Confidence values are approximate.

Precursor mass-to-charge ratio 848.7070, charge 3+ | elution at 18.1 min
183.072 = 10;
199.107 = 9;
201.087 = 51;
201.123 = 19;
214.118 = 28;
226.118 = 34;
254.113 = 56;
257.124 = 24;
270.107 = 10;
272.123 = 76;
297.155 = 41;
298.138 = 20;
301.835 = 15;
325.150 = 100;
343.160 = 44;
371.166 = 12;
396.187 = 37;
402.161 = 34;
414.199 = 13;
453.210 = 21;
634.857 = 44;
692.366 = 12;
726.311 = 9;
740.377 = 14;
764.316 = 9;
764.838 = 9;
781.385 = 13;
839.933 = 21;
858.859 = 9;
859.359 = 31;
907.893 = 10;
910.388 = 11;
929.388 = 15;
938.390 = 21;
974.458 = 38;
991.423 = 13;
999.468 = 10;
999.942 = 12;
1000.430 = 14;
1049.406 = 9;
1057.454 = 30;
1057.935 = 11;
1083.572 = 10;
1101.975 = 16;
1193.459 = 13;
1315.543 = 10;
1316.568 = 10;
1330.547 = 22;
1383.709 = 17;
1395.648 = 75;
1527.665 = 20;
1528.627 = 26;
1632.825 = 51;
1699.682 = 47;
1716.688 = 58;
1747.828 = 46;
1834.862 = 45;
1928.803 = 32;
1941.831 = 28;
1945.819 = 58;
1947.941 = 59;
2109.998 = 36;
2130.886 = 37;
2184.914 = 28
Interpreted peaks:
199.107: TP internal
201.087: b2
214.118: AAA internal
254.113: b3-H2O
257.124: AGQ internal
270.107: GPD internal
272.123: b3
325.150: b4-H2O
343.160: b4
396.187: b5-H2O
402.161: y4
414.199: b5
453.210: b6-H2O
726.311: y8
858.859: y17++
929.388: y19-NH3++
1057.454: y22-NH3++
1193.459: y12
1330.547: y13
1699.682: y17-NH3
1716.688: y17
1928.803: y20-NH3
1945.819: y20
2130.886: y22
2184.914: y23-NH3
Putative peptide: EAAAAGQAGTPTTSHSHQDIN[Ammonia-loss]GGPDGN
Match probability: 0.30
Other contenders: EAAAAGQAGTPTTSHSHQ[Ammonia-loss]DINGGPDGN [0.05]; something unlisted [0.65]
Localization is not certain.
Neutral mass: 2543.099 Da

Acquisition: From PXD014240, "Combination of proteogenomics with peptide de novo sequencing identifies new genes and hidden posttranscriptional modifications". Organism(s): Sordaria macrospora. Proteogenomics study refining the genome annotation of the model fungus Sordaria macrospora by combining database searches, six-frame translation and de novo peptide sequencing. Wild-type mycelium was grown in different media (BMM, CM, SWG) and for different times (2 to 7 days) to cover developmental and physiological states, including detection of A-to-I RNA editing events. Sample conditions: strain: R19027 (wild type); genotype: wild type; genome: PRJNA391581; material: mycelium; time: 7 days; medium: BMM liquid medium; method: trypsin digestion, pH 8. Cleaved with trypsin.